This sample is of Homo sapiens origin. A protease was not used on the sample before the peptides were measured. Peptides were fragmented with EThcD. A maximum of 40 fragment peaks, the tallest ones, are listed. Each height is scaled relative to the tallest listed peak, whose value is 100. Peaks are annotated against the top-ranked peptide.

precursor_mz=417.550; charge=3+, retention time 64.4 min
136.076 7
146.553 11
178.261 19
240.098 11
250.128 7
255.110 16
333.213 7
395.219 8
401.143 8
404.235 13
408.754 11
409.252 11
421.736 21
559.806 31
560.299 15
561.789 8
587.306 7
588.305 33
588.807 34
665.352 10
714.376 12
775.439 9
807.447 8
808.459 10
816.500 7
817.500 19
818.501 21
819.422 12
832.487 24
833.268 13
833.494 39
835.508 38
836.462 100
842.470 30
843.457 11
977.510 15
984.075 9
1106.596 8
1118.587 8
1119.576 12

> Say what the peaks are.
807.447  y6
404.235  y6++
977.510  z7
714.376  c5
842.470  c6
421.736  c6++
559.806  c8++
240.098  b2-H2O
136.076  imm. Y

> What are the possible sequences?
EQWPRKLYM
Match probability: 99%
Alternatives: nothing close

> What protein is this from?
Prostate tumor-overexpressed gene 1 protein (PTOV1, Q86YD1), residues 296 to 304.

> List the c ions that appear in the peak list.
c5, c6 and c8.

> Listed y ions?
y6.

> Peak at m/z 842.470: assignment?
At m/z 842.470: c6, corresponding to the first 6 residues (EQWPRK), charge 1+.